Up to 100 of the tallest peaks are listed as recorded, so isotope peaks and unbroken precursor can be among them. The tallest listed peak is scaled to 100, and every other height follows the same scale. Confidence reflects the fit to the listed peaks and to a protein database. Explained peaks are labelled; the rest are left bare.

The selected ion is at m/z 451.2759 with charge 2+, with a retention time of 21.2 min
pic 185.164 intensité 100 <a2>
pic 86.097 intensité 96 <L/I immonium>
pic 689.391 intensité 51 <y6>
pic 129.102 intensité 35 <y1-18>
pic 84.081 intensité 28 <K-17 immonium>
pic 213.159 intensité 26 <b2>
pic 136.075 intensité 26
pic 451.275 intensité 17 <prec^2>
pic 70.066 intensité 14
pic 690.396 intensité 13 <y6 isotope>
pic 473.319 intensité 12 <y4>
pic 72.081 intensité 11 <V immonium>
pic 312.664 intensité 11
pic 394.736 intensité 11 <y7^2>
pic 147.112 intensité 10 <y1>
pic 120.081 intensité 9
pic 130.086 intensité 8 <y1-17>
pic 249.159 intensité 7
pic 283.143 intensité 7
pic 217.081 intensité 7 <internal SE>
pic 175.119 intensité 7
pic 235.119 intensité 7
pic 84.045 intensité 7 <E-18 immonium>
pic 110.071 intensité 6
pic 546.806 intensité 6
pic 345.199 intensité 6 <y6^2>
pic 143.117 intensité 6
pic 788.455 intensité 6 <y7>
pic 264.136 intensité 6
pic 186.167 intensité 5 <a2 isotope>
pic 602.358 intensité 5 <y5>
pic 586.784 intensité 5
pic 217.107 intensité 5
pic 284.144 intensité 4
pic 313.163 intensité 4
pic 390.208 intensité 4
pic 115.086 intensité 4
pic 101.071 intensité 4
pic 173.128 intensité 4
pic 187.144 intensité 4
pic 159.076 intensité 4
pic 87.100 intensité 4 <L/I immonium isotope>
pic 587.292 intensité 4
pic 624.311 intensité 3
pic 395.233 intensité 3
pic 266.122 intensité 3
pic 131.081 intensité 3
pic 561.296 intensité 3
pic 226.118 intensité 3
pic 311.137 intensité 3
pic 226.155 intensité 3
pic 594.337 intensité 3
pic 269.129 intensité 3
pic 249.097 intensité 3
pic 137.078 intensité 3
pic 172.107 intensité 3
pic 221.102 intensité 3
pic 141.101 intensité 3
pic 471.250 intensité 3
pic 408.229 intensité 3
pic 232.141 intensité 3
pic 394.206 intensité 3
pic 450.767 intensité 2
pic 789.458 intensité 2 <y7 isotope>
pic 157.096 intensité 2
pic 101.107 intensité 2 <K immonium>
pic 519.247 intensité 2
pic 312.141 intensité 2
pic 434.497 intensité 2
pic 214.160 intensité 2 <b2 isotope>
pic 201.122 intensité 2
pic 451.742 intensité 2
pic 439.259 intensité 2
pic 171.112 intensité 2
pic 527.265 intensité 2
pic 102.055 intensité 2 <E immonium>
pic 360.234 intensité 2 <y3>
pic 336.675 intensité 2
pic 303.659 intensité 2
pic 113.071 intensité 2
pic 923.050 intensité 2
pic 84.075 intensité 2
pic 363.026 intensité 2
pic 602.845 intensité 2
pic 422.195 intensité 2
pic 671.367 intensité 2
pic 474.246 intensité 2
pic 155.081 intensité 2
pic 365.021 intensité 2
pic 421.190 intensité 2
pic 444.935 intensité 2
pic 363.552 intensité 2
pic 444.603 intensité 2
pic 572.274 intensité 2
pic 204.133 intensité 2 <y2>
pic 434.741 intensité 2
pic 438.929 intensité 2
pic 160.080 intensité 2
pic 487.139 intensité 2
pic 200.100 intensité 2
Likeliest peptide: IVSEIRGK - firm, 99%
Modifications: none
Chemical formula: C39H72N12O12
Calculated mass: 900.5393 Da
Mass error: -2.2 ppm
Matched intensity: 63%
Bond coverage: 7 of 7
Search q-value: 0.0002
Observed mass: 900.537 Da
Stretches of unproven order: none

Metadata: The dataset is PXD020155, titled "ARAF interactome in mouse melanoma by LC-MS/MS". organism=Mus musculus. The proteins were cleaved with trypsin. Note that the data were acquired on Q Exactive HF-X with HCD fragmentation.